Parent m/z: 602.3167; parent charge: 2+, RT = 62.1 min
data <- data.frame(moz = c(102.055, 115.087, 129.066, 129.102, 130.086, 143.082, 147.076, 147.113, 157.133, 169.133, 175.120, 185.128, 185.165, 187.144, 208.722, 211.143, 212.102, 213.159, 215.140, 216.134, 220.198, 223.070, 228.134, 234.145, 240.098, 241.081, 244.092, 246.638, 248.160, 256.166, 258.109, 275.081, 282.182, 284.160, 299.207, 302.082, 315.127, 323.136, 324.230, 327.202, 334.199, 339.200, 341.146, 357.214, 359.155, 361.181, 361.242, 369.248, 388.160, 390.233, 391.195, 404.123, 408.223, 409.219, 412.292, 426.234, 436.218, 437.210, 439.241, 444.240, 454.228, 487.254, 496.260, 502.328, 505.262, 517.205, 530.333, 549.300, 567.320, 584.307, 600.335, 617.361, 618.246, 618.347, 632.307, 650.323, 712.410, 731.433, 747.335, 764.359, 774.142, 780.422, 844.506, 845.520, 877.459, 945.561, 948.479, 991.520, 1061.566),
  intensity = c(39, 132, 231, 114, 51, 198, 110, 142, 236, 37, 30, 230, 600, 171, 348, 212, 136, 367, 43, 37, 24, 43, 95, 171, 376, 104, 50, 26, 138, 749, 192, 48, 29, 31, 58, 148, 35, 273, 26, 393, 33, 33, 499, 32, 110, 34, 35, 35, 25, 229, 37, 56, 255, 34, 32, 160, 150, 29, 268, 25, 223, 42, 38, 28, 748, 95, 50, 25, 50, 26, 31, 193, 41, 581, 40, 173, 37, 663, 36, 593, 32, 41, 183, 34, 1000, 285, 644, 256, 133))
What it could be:
1) AALALNC[+57.0215]EITK - good, 90%
Molecular formula: C51H90N14O17S
Mass error: -11.7 ppm
Share of listed intensity explained: 26%
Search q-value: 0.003
Measured neutral mass: 1202.619 Da
Order not shown by the fragments: C7-E8
Fragment assignments: 256.166: b3+, 948.479: y8+, 764.359: y6+, 327.202: b4+, 143.082: b2+, 650.323: y5+, 147.113: y1+, 248.160: y2+, 1061.566: y9+, 115.087: a2+, 129.102: y1-H2O+, 517.205: int LNC[+57.0215]E, 299.207: a4+, 404.123: int NC[+57.0215]E, 130.086: y1-NH3+, 632.307: y5-H2O+, 102.055: immonium E, 747.335: y6-NH3+, 369.248: int ALAL, 361.242: y3+

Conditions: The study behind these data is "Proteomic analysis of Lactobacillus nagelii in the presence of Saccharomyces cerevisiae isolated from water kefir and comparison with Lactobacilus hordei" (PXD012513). The sample: organism: Liquorilactobacillus hordei; strain: TMW 1.1822; material: whole culture cells; treatment: none (single culture); time: 10 hour; medium: water kefir medium. Peptides were generated by digestion with trypsin. Which instrument and fragmentation? Q Exactive HF and HCD.